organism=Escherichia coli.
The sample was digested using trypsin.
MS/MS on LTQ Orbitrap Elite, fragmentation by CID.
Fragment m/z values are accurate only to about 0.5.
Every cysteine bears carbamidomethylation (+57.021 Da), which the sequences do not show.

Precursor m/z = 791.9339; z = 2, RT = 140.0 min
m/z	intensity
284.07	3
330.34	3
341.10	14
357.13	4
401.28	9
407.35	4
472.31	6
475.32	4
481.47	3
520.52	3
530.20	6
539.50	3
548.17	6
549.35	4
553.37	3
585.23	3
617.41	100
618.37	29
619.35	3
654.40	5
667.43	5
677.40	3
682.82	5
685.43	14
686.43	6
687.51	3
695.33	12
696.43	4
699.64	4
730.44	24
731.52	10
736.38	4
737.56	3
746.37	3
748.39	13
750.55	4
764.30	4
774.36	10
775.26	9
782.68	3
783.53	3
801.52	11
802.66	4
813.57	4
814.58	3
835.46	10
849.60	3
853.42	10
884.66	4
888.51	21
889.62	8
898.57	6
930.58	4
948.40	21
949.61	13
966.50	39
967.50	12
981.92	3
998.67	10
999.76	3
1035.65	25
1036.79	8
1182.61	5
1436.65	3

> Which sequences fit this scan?
VTEAFFSALPLM[Oxidation]LK
Estimated confidence: very strong, 99%

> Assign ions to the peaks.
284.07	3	unknown
330.34	3	unknown
341.10	14	unknown
357.13	4	unknown
401.28	9	b4 or y7(2+)
407.35	4	y3
472.31	6	unknown
475.32	4	unknown
481.47	3	unknown
520.52	3	unknown
530.20	6	b5-H2O
539.50	3	unknown
548.17	6	b5
549.35	4	unknown
553.37	3	unknown
585.23	3	unknown
617.41	100	y5
618.37	29	y5 isotope
619.35	3	unknown
654.40	5	unknown
667.43	5	a6
677.40	3	b6-H2O
682.82	5	unknown
685.43	14	unknown
686.43	6	unknown
687.51	3	unknown
695.33	12	b6
696.43	4	b6 isotope
699.64	4	unknown
730.44	24	y6
731.52	10	y6 isotope
736.38	4	unknown
737.56	3	unknown
746.37	3	unknown
748.39	13	unknown
750.55	4	unknown
764.30	4	b7-H2O
774.36	10	unknown
775.26	9	unknown
782.68	3	unknown
783.53	3	unknown
801.52	11	y7
802.66	4	y7 isotope
813.57	4	unknown
814.58	3	unknown
835.46	10	b8-H2O
849.60	3	unknown
853.42	10	b8
884.66	4	unknown
888.51	21	y8
889.62	8	y8 isotope
898.57	6	unknown
930.58	4	unknown
948.40	21	b9-H2O
949.61	13	unknown
966.50	39	b9
967.50	12	b9 isotope
981.92	3	unknown
998.67	10	unknown
999.76	3	unknown
1035.65	25	y9
1036.79	8	y9 isotope
1182.61	5	y10
1436.65	3	b13